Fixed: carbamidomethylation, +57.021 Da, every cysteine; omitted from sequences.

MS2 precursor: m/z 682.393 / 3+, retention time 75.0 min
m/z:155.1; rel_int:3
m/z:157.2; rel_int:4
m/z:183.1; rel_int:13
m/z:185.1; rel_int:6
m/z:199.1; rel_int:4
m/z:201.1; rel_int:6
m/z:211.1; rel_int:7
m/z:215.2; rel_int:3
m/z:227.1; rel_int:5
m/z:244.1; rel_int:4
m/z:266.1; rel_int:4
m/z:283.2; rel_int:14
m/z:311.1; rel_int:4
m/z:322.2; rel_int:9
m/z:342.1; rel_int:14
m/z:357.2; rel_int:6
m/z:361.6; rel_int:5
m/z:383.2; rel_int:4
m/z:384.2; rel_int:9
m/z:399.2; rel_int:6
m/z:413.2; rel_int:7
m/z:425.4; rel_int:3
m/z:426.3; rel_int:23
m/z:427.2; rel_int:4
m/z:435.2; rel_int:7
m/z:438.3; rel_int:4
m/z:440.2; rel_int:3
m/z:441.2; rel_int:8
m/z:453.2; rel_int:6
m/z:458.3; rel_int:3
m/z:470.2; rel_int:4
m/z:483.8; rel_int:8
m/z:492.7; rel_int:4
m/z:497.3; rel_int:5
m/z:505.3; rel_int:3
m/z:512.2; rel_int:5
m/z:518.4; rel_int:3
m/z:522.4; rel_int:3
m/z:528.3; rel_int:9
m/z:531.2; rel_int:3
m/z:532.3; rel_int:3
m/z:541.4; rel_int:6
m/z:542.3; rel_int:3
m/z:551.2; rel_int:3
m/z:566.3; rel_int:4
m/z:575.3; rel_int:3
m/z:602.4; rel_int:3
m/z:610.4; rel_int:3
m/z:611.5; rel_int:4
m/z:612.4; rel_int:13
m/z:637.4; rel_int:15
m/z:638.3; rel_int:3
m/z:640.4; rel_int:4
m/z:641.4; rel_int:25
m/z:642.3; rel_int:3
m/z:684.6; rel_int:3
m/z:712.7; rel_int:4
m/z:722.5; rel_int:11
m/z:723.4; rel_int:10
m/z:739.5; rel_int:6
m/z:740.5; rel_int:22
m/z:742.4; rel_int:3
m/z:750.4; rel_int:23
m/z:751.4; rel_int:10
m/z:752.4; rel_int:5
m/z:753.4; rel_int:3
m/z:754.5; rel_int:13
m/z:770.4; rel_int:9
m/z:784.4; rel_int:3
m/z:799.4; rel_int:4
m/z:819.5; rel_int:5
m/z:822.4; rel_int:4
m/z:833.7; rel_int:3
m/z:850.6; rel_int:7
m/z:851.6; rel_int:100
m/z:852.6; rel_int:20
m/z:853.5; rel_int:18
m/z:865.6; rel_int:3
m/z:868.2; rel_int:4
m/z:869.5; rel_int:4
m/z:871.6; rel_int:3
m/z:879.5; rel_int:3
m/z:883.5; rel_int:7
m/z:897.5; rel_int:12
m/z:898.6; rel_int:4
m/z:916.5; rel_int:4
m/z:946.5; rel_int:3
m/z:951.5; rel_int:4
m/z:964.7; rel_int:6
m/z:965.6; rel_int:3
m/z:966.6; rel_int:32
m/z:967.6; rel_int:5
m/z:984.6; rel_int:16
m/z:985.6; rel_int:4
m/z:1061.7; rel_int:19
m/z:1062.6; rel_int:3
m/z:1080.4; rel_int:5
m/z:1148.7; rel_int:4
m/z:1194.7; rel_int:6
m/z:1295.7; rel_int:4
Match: ALHLSDLFSPLPILELTR(+10)
Confidence: 0.99
Modified residues: a heavy SILAC label on R18
Matched intensity: 54%
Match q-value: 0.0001
Protein's organism: Homo sapiens
Order taken from the database: A1-H3, L16-R18
Annotation: 399.2 [y_3], 528.3 [y_4], 641.4 [y_5], 754.5 [y_6], 851.6 [y_7], 426.3 [y_7^2], 964.7 [y_8], 1061.7 [y_9], 1148.7 [y_10], 1295.7 [y_11], 322.2 [b_3], 435.2 [b_4], 522.4 [b_5], 637.4 [b_6], 750.4 [b_7], 897.5 [b_8], 984.6 [b_9], 541.4 [b_10^2], 1194.7 [b_11], 879.5 [b_8-H2O], 966.6 [b_9-H2O], 483.8 [b_9-H2O^2], 157.2 [a_2], 722.5 [a_7], 638.3 [b_6 M+1], 642.3 [y_5 M+1], 751.4 [b_7 M+1], 852.6 [y_7 M+1], 898.6 [b_8 M+1], 965.6 [y_8 M+1], 967.6 [b_9-H2O M+1], 985.6 [b_9 M+1], 1062.6 [y_9 M+1]

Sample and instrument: The material is from Homo sapiens. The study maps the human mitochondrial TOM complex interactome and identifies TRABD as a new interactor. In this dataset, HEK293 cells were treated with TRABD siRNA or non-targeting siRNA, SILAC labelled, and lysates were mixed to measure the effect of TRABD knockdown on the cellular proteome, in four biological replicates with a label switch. Sample details: strain: HEK293 Flp-In T-REx; material: whole cell lysate; medium: SILAC DMEM high glucose with 10% dialyzed FBS; time: 72 h after siRNA transfection; silac mix: TRABD siRNA versus non-targeting siRNA. For digestion, trypsin was used. Instrument: Orbitrap Ascend (fragmentation by HCD). Low-resolution MS/MS; allow 0.5 m/z on fragment masses.